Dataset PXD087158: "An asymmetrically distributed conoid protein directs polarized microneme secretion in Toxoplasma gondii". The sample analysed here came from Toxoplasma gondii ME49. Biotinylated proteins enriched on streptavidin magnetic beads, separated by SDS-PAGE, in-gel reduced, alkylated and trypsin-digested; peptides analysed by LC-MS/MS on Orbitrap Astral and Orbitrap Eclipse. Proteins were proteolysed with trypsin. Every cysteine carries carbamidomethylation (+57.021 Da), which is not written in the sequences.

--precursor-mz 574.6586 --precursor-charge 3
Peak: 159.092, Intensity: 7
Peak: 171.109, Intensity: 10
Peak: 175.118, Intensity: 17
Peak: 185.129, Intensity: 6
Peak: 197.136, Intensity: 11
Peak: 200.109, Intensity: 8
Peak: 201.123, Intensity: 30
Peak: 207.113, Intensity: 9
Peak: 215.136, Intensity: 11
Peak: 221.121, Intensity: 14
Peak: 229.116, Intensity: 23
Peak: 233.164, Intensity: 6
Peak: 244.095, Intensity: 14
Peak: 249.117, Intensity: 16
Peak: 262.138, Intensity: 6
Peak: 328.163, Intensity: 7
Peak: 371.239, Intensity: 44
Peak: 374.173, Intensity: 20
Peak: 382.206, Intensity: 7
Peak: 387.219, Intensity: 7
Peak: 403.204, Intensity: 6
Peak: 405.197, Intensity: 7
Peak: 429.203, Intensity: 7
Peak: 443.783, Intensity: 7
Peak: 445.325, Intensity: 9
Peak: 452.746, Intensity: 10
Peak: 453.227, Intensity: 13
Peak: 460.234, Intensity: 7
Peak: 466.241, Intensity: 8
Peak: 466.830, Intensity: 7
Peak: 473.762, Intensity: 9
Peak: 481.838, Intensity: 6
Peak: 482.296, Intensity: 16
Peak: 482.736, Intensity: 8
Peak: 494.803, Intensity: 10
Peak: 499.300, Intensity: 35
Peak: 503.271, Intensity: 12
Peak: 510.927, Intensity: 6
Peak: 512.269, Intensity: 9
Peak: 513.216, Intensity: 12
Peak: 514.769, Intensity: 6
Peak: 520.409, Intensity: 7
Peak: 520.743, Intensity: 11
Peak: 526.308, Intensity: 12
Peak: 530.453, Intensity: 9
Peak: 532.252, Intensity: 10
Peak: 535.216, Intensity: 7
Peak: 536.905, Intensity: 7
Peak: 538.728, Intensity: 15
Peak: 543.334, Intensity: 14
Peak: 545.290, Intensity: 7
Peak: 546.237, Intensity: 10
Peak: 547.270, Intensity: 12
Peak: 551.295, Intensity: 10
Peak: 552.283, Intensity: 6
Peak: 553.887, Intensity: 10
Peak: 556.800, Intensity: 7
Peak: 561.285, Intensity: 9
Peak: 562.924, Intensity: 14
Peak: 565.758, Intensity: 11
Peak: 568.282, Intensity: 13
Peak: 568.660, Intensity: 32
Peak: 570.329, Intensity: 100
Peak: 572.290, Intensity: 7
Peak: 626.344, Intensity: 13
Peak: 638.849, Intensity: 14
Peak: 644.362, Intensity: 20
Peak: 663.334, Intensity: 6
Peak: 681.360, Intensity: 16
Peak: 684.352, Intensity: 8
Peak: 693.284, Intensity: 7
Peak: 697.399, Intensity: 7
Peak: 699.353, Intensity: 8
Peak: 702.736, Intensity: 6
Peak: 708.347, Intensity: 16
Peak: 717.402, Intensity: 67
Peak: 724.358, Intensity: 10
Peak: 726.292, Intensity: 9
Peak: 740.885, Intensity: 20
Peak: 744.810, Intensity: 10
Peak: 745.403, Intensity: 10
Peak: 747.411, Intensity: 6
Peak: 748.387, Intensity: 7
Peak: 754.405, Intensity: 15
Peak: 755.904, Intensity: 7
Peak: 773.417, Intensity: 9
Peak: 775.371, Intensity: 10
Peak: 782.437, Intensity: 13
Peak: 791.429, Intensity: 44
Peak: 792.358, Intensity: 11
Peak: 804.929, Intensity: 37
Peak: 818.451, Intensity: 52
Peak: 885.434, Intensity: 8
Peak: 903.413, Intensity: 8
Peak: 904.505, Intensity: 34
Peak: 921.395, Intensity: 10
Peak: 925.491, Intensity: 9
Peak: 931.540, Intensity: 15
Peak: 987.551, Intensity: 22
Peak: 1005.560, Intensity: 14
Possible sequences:
* KLATETFLTFAQPVR [firm]
Modifications: none | Calculated mass: 1720.9512 Da | Precursor error: +1.6 ppm | Share of listed intensity explained: 39% | Bonds covered: 9 of 14 | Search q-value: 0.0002 | Species: Toxoplasma gondii | Residues the ladder does not order: K1-L2, A3-T6, P13-V14
Peak identities: y5 = 570.329 | y6 = 717.402 | y7 = 818.451 | b7 = 791.429 | y3 = 371.239 | y4 = 499.300 | b8 = 904.505 | precursor-H2O+++ = 568.660 | b9-H2O = 987.551 | b6 = 644.362 | y13++ = 740.885 | y1 = 175.118 | y8 = 931.540 | b9 = 1005.560 | b6-H2O = 626.344 | b7-H2O = 773.417 | b7-H2O++ = 387.219